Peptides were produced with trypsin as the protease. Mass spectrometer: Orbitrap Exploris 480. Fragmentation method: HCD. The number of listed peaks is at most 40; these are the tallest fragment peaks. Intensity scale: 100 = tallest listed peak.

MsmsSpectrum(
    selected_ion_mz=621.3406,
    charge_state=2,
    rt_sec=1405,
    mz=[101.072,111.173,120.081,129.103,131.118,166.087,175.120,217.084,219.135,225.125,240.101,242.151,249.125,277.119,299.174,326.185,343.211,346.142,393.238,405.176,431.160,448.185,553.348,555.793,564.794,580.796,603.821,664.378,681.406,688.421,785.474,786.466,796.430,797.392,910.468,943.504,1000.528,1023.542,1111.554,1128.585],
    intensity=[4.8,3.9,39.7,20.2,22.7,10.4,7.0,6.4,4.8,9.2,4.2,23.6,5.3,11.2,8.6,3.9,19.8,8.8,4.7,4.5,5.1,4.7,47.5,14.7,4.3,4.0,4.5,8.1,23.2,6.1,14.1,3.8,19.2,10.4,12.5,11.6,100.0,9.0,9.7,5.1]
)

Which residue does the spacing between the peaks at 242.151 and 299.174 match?
Peak-to-peak difference 57.023; matches glycine (G), residue mass 57.021.

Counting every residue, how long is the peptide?
The peptide is 11 residues long.

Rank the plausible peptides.
IQGFDQPLPAR
Estimated confidence: 99%

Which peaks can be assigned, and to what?
101.072 Q immonium
120.081 F immonium
175.120 y1
225.125 b2-17
242.151 b2
299.174 b3
326.185 y3-17
343.211 y3
448.185 internal QGFD
553.348 y5
555.793 y10-18^2
564.794 y10^2
664.378 y6-17
681.406 y6
796.430 y7
943.504 y8
1000.528 y9
1111.554 y10-17
1128.585 y10

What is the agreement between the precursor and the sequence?
The calculated value is m/z 621.3355, and the resulting error is +8.2 ppm.